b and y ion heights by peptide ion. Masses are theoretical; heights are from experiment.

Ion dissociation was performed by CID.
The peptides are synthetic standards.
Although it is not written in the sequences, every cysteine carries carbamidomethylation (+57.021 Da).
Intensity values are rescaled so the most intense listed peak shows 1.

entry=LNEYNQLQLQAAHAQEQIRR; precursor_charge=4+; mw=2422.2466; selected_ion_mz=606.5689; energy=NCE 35
ProductMz	int	assignment
175.119	0.01	y1+
191.459	0.01	y4+++
228.134	0.24	b2+
234.473	0.01	y5+++
277.159	0.01	y6+++
286.685	0.02	y4++
300.839	0.01	y7+++
331.220	0.01	y2+
346.525	0.01	y8+++
351.206	0.01	y5++
357.177	0.18	b3+
370.204	0.03	y9+++
393.883	0.06	y10+++
415.236	0.03	y6++
436.569	0.04	y11+++
444.304	0.01	y3+
450.754	0.06	y7++
474.264	0.14	y12+++
516.950	0.15	y13+++
519.284	0.12	y8++
520.240	0.14	b4+
554.802	1.00	y9++
572.363	0.07	y4+
590.321	0.32	y10++
597.331	0.07	y15+++
634.283	0.05	b5+
654.350	0.25	y11++
689.700	0.03	y17+++
701.405	0.02	y5+
710.892	0.85	y12++
750.386	0.01	b19+++
762.342	0.13	b6+
762.384	0.13	b13++
770.728	1.00	y19+++
774.921	0.94	y13++
797.902	0.01	b14++
829.464	0.01	y6+
831.463	0.57	y14++
861.932	0.01	b15++
875.426	0.02	b7+
895.493	0.15	y15++
900.501	0.03	y7+
926.453	0.01	b16++
952.514	0.20	y16++
990.482	0.01	b17++
1003.484	0.04	b8+
1034.046	0.10	y17++
1098.567	0.01	y18++
1116.568	0.01	b9+
1179.634	0.01	y10+
1244.627	0.01	b10+
1315.664	0.01	b11+
1386.701	0.01	b12+

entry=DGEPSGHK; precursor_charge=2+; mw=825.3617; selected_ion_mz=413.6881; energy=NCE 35
ProductMz	int	assignment
147.113	0.07	y1+
173.056	0.14	b2+
284.172	0.17	y2+
302.098	0.21	b3+
327.664	0.11	y6++
341.193	0.12	y3+
356.175	0.38	y7++
399.151	0.06	b4+
428.225	0.02	y4+
525.278	1.00	y5+
543.205	0.01	b6+
654.321	0.01	y6+
680.263	0.10	b7+

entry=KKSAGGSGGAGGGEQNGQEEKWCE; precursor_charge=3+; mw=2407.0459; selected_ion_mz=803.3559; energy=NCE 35
ProductMz	int	assignment
257.197	0.01	b2+
265.158	0.01	b6++
308.091	0.21	y2+
337.185	0.01	b8++
344.229	0.02	b3+
376.158	0.01	y5++
401.214	0.02	b10++
415.266	0.03	b4+
429.725	0.04	b11++
440.679	0.03	y6++
458.236	0.04	b12++
472.288	0.03	b5+
486.746	0.05	b13++
494.170	0.15	y3+
529.309	0.03	b6+
533.219	0.03	y8++
551.268	0.19	b14++
590.240	0.03	y9++
615.297	0.32	b15++
616.341	0.09	b7+
622.265	0.30	y4+
654.270	0.08	y10++
672.319	0.39	b16++
673.363	0.12	b8+
700.829	0.18	b17++
718.791	0.05	y11++
730.384	0.12	b9+
747.302	0.05	y12++
751.308	0.28	y5+
764.859	0.27	b18++
829.380	0.23	b19++
839.842	0.05	y15++
858.443	0.12	b11+
868.352	0.05	y16++
880.351	0.39	y6+
893.901	0.62	b20++
915.464	0.09	b12+
940.379	0.08	y18++
957.949	0.85	b21++
968.890	0.03	y19++
972.486	0.30	b13+
997.401	0.05	y20++
1008.409	0.08	y7+
1032.919	0.10	y21++
1050.988	1.00	b22++
1065.431	0.37	y8+
1076.435	0.04	y22++
1101.528	0.20	b14+
1131.004	0.32	b23++
1140.483	0.10	y23++
1179.474	0.21	y9+
1229.587	0.08	b15+
1307.532	0.04	y10+
1343.630	0.02	b16+
1400.651	0.01	b17+
1436.575	0.01	y11+
1493.596	0.01	y12+
1528.710	0.01	b18+
1550.618	0.01	y13+
1607.639	0.01	y14+
1657.752	0.01	b19+
1786.795	0.01	b20+
1792.719	0.01	y17+

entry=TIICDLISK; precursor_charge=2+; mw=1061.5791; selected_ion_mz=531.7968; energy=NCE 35
ProductMz	int	assignment
215.139	0.24	b2+
234.145	0.04	y2+
288.174	0.01	y5++
328.223	0.05	b3+
347.229	0.02	y3+
368.189	0.01	y6++
424.731	0.42	y7++
460.313	0.01	y4+
481.273	0.01	y8++
488.254	0.02	b4+
575.340	0.04	y5+
603.281	0.01	b5+
716.365	0.02	b6+
735.371	0.23	y6+
829.449	0.04	b7+
848.455	1.00	y7+
916.481	0.02	b8+
961.539	0.01	y8+

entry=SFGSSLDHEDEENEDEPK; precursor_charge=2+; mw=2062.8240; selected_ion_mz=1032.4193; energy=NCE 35
ProductMz	int	assignment
373.208	0.14	y3+
379.161	0.01	b4+
466.193	0.04	b5+
488.235	0.19	y4+
538.220	0.02	b10++
579.277	0.03	b6+
617.241	0.07	y10++
617.278	0.07	y5+
667.263	0.02	b12++
685.771	0.11	y11++
694.304	0.12	b7+
731.321	0.22	y6+
743.284	0.08	y12++
788.805	0.01	b14++
799.826	0.08	y13++
831.363	0.24	b8+
843.342	0.19	y14++
846.319	0.11	b15++
860.363	0.27	y7+
886.858	0.15	y15++
910.840	0.07	b16++
915.369	0.54	y16++
959.367	0.06	b17++
960.406	0.30	b9+
989.406	0.55	y8+
1075.433	0.40	b10+
1104.433	0.40	y9+
1204.475	0.26	b11+
1233.475	0.38	y10+
1333.518	0.30	b12+
1370.534	0.76	y11+
1447.561	0.12	b13+
1485.561	0.40	y12+
1576.603	0.22	b14+
1598.645	0.07	y13+
1685.677	0.04	y14+
1691.630	0.53	b15+
1772.709	0.01	y15+
1820.673	1.00	b16+
1829.731	0.02	y16+
1917.726	0.01	b17+

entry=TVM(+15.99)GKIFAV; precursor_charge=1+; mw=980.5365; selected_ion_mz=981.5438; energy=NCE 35
ProductMz	int	assignment
348.159	0.03	b3+
405.180	0.01	b4+
449.276	0.01	y4+
533.275	0.20	b5+
577.371	0.02	y5+
634.392	0.06	y6+
646.359	0.60	b6+
781.428	0.16	y7+
793.428	0.54	b7+
864.465	1.00	b8+
880.496	0.01	y8+

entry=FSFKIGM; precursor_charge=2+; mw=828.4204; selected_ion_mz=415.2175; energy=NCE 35
ProductMz	int	assignment
150.058	0.02	y1+
207.080	0.30	y2+
235.108	0.37	b2+
298.167	0.02	y5++
320.164	0.02	y3+
340.692	0.01	b6++
341.683	0.01	y6++
382.176	0.01	b3+
448.259	0.08	y4+
510.271	0.02	b4+
595.327	1.00	y5+
623.355	0.04	b5+
680.377	0.04	b6+
682.359	0.26	y6+

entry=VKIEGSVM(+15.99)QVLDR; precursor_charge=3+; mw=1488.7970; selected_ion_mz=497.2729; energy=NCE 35
ProductMz	int	assignment
171.131	0.01	b3++
175.119	0.05	y1+
202.119	0.01	y3++
228.171	0.07	b2+
251.653	0.02	y4++
264.163	0.01	b5++
290.146	0.12	y2+
307.679	0.03	b6++
315.682	0.05	y5++
341.255	0.04	b3+
357.213	0.03	b7++
389.200	0.38	y6++
403.230	1.00	y3+
430.731	0.47	b8++
438.734	0.12	y7++
470.297	0.30	b4+
482.250	0.07	y8++
502.298	0.24	y4+
510.761	0.10	y9++
527.319	0.04	b5+
544.294	0.62	b10++
575.282	0.07	y10++
600.836	0.05	b11++
614.351	0.13	b6+
630.357	0.58	y5+
631.824	0.30	y11++
658.350	0.05	b12++
713.419	0.20	b7+
777.392	0.08	y6+
860.455	0.08	b8+
876.461	0.01	y7+
963.493	0.01	y8+
988.513	0.03	b9+
1020.514	0.01	y9+
1087.582	0.01	b10+

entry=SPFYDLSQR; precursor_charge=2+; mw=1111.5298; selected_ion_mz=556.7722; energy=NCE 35
ProductMz	int	assignment
175.119	0.03	y1+
185.092	0.08	b2+
303.178	0.07	y2+
332.160	0.27	b3+
390.210	0.37	y3+
391.196	0.05	y6++
464.730	0.62	y7++
495.224	0.20	b4+
503.294	0.32	y4+
513.256	0.55	y8++
610.251	0.16	b5+
618.321	1.00	y5+
723.335	0.11	b6+
781.384	0.77	y6+
810.367	0.03	b7+
928.452	0.52	y7+
938.425	0.03	b8+
1025.505	0.01	y8+

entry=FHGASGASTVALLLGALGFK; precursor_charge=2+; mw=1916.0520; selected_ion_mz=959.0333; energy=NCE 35
ProductMz	int	assignment
285.135	0.18	b2+
294.181	0.12	y2+
342.156	0.15	b3+
351.203	0.13	y3+
413.193	0.13	b4+
458.220	0.12	b10++
464.287	0.11	y4+
500.225	0.15	b5+
535.324	0.16	y5+
550.280	0.04	b12++
551.355	0.10	y11++
557.247	0.12	b6+
592.345	0.42	y6+
606.822	0.06	b13++
628.284	0.30	b7+
645.395	0.07	y13++
663.364	0.12	b14++
691.875	0.20	b15++
705.429	0.35	y7+
709.424	0.18	y15++
715.316	0.15	b8+
727.394	0.20	b16++
788.459	0.38	y17++
812.446	0.19	b18++
816.363	0.15	b9+
818.513	0.44	y8+
885.499	1.00	y19++
885.981	1.00	b19++
915.432	0.60	b10+
931.598	1.00	y9+
986.469	0.16	b11+
1002.635	0.49	y10+
1099.553	0.27	b12+
1101.703	0.48	y11+
1202.751	0.25	y12+
1212.637	0.29	b13+
1289.783	0.47	y13+
1325.721	0.32	b14+
1360.820	0.30	y14+
1382.743	0.19	b15+
1417.841	0.37	y15+
1453.780	0.08	b16+
1504.873	0.53	y16+
1566.864	0.12	b17+
1575.911	0.07	y17+
1623.885	0.18	b18+
1632.932	0.66	y18+
1769.991	0.21	y19+
1770.954	0.13	b19+

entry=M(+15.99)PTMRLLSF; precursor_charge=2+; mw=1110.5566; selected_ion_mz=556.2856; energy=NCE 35
ProductMz	int	assignment
166.086	0.28	y1+
245.095	0.24	b2+
253.118	0.47	y2+
317.146	0.01	b5++
318.197	0.01	y5++
346.143	0.04	b3+
366.202	0.06	y3+
430.230	0.32	b7++
434.241	0.02	y7++
473.746	1.00	b8++
477.184	0.07	b4+
479.286	0.03	y4+
482.768	0.16	y8++
633.285	0.08	b5+
635.388	0.08	y5+
746.369	0.09	b6+
766.428	0.12	y6+
859.453	0.64	b7+
867.476	0.23	y7+
946.485	0.40	b8+
964.528	0.10	y8+

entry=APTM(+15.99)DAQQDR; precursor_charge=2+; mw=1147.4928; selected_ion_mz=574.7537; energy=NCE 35
ProductMz	int	assignment
169.097	0.02	b2+
175.119	0.07	y1+
270.145	0.04	b3+
290.146	0.08	y2+
309.154	0.01	y5++
417.180	0.22	b4+
418.204	0.22	y3+
440.185	0.04	y7++
490.709	0.32	y8++
532.207	0.18	b5+
539.235	1.00	y9++
546.263	0.27	y4+
603.244	0.05	b6+
617.300	0.30	y5+
731.303	0.06	b7+
732.327	0.46	y6+
859.361	0.05	b8+
879.362	0.17	y7+
974.388	0.14	b9+
980.410	0.27	y8+
1077.463	0.01	y9+

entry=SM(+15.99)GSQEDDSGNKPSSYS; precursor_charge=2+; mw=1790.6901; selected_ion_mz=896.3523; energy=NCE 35
ProductMz	int	assignment
269.113	0.02	y2+
292.096	0.02	b3+
356.145	0.05	y3+
379.128	0.05	b4+
420.198	0.01	y8++
443.177	0.01	y4+
463.714	0.01	y9++
507.187	0.09	b5+
540.230	1.00	y5+
636.229	0.23	b6+
668.325	0.46	y6+
675.267	0.04	b13++
707.292	0.03	y13++
718.783	0.12	b14++
750.808	0.02	y14++
751.256	0.25	b7+
762.299	0.26	b15++
779.319	0.16	y15++
782.368	0.17	y7+
839.389	0.59	y8+
843.831	0.78	b16++
866.283	0.63	b8+
926.421	0.67	y9+
953.315	0.19	b9+
1010.337	0.08	b10+
1041.448	0.42	y10+
1124.380	0.32	b11+
1156.475	0.60	y11+
1252.475	0.89	b12+
1285.518	0.36	y12+
1349.527	0.01	b13+
1413.576	0.11	y13+
1436.559	0.06	b14+
1500.609	0.08	y14+
1523.591	0.07	b15+
1557.630	0.34	y15+

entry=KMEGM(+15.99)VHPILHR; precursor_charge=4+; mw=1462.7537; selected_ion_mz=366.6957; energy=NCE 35
ProductMz	int	assignment
142.425	0.01	y3+++
156.593	0.03	y2++
175.119	0.06	y1+
180.120	0.01	y4+++
195.096	0.01	b3++
212.471	0.01	y5+++
213.135	0.02	y3++
223.607	0.01	b4++
258.157	0.04	y6+++
260.143	0.01	b2+
277.128	0.01	b7+++
291.180	0.01	y7+++
297.125	0.01	b5++
312.178	0.18	y2+
318.203	0.18	y5++
340.192	0.06	y8+++
346.659	1.00	b6++
359.199	0.06	y9+++
384.868	0.01	b10+++
386.732	0.10	y6++
389.185	0.01	b3+
402.213	0.03	y10+++
415.188	0.04	b7++
425.262	0.12	y3+
430.555	0.06	b11+++
436.267	0.11	y7++
445.894	0.29	y11+++
446.207	0.27	b4+
463.715	0.05	b8++
509.784	0.01	y8++
520.257	0.08	b9++
538.295	0.27	y9++
538.346	0.27	y4+
602.816	0.15	y10++
635.399	0.06	y5+
668.337	0.01	y11++
692.311	0.01	b6+
772.458	0.01	y6+
829.370	0.01	b7+